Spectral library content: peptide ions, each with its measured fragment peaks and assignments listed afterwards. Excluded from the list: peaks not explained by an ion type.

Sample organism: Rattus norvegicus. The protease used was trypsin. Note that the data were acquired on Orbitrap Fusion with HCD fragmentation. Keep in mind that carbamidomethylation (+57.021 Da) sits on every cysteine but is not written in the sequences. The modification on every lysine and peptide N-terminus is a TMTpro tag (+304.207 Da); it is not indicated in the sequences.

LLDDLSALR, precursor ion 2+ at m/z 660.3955
157.11 3 y(1)-H2O
158.09 13 y(1)-NH3
175.12 74 y(1)
183.11 3 int(LS-H2O)
201.12 5 int(LS)
229.12 4 int(LD)
254.15 4 int(LSA-H2O)
271.18 15 y(2)-NH3
271.67 3 y(5)-NH3++
272.16 4 int(LSA)
288.20 9 y(2)
305.21 14 cleaved tag
342.21 6 y(3)-NH3
344.14 4 int(LDD)
359.24 8 y(3)
390.30 12 a(1)
418.30 24 b(1)
446.27 6 y(4)
457.23 4 int(LDDL)
531.38 9 b(2)
541.34 7 y(5)-H2O
559.36 100 y(5)
646.41 20 b(3)
651.39 3 precursor-H2O++
656.37 3 y(6)-H2O
657.36 4 y(6)-NH3
674.38 62 y(6)
761.44 43 b(4)
789.41 8 y(7)
874.52 8 b(5)
902.49 14 y(8)
943.54 10 b(6)-H2O
961.55 9 b(6)
1014.58 5 b(7)-H2O
1015.58 5 b(7)-H2O 13C
1032.59 4 b(7)
Match probability: 99%

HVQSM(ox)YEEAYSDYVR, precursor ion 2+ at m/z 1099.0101
136.08 8 Imm-Y
158.09 4 y(1)-NH3
175.12 28 y(1)
235.14 6 int(YV-CO)
263.14 5 int(YV)
274.19 3 y(2)
305.21 19 cleaved tag
366.13 4 int(YSD)
414.28 45 a(1)
420.22 4 y(3)-NH3
437.25 68 y(3)
442.27 99 b(1)
493.19 3 int(YEEA)
513.35 22 a(2)
535.25 4 y(4)-NH3
541.34 36 b(2)
552.28 7 y(4)
598.29 3 b(7)++
639.31 6 y(5)
641.40 5 a(3)
662.81 8 b(8)++
669.40 25 b(3)
698.33 3 b(9)++
728.44 4 a(4)
738.42 3 b(4)-H2O
756.43 9 b(4)
802.37 5 y(6)
839.47 5 b(5)-CH4SO
873.41 26 y(7)
903.47 4 b(5)
984.44 4 y(8)-H2O
1002.45 12 y(8)
1002.54 4 b(6)-CH4SO
1067.01 100 precursor-CH4SO++
1131.50 4 y(9)
1131.57 3 b(7)-CH4SO
1260.62 3 b(8)-CH4SO
1294.56 7 y(10)
1377.60 6 y(11)-CH4SO
1464.62 13 y(12)-CH4SO
1592.68 12 y(13)-CH4SO
1691.75 15 y(14)-CH4SO
Match probability: 99%

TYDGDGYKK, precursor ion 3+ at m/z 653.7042
136.08 25 Imm-Y
305.21 78 cleaved tag
378.27 9 a(1)
406.26 53 b(1)
442.31 10 y(2)++
451.32 100 y(1)
552.36 65 y(4)++
569.32 12 b(2)
638.38 38 y(6)++
684.35 70 b(3)
695.89 8 y(7)++
754.90 13 b(8)++
856.40 77 b(5)
883.62 7 y(2)
913.42 17 b(6)
1076.48 14 b(7)
Match probability: 99%

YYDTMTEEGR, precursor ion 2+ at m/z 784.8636
136.08 10 Imm-Y
158.09 12 y(1)-NH3
175.12 27 y(1)
215.11 6 y(2)-NH3
232.14 61 y(2)
305.21 43 cleaved tag
360.14 5 int(TEE)
361.18 33 y(3)
440.28 16 a(1)
468.28 24 b(1)
490.23 10 y(4)
591.27 7 y(5)
631.34 6 b(2)
705.29 4 y(6)-NH3
722.31 6 y(6)
746.37 34 b(3)
823.36 100 y(7)
847.42 21 b(4)
938.39 12 y(8)
978.45 8 b(5)
1061.49 5 b(6)-H2O
1101.45 19 y(9)
1208.54 5 b(7)
Match probability: 99%

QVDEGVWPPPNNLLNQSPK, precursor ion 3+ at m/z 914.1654
159.09 42 Imm-W
195.11 4 int(PP)
212.10 4 int(PN)
228.13 5 int(NL)
305.21 25 cleaved tag
309.16 4 int(PPN)
326.15 7 int(PNN)
406.21 7 int(PPPN)
423.20 5 int(PPNN)
433.27 27 b(1)
439.23 4 int(PNNL)
451.32 33 y(1)
520.25 7 int(PPPNN)
532.34 16 b(2)
536.28 14 int(PPNNL)
548.37 100 y(2)
617.39 5 y(3)-H2O
633.33 11 int(PPPNNL)
635.40 39 y(3)
647.37 27 b(3)
649.37 6 int(PPNNLL)
746.44 4 y(4)-NH3
754.92 6 y(11)-NH3++
763.44 28 y(11)++
763.47 5 y(4)
776.41 16 b(4)
803.45 5 y(12)-NH3++
811.96 38 y(12)++
833.43 68 b(5)
877.50 18 y(5)
904.50 23 a(6)
932.50 92 b(6)
990.59 12 y(6)
1090.58 21 a(7)
1118.58 35 b(7)
1525.86 6 y(11)
Match probability: 99%

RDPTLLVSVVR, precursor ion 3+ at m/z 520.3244
158.09 11 y(1)-NH3
175.12 81 y(1)
231.16 14 b(1)++
257.16 23 y(2)-NH3
274.19 6 y(2)
288.67 100 b(2)++
305.21 83 cleaved tag
373.26 7 y(3)
425.28 6 int(PTLL)
444.27 11 b(5)++
460.29 34 y(4)
500.81 22 b(6)++
550.34 23 b(7)++
559.32 23 b(2)-NH3
559.36 40 y(5)
584.85 26 b(8)-H2O++
593.86 39 b(8)++
634.39 10 b(9)-H2O++
643.39 5 b(9)++
672.44 30 y(6)
757.42 11 b(4)-NH3
785.52 14 y(7)
886.57 6 y(8)
983.62 76 y(9)
1098.65 10 y(10)
Match probability: 99%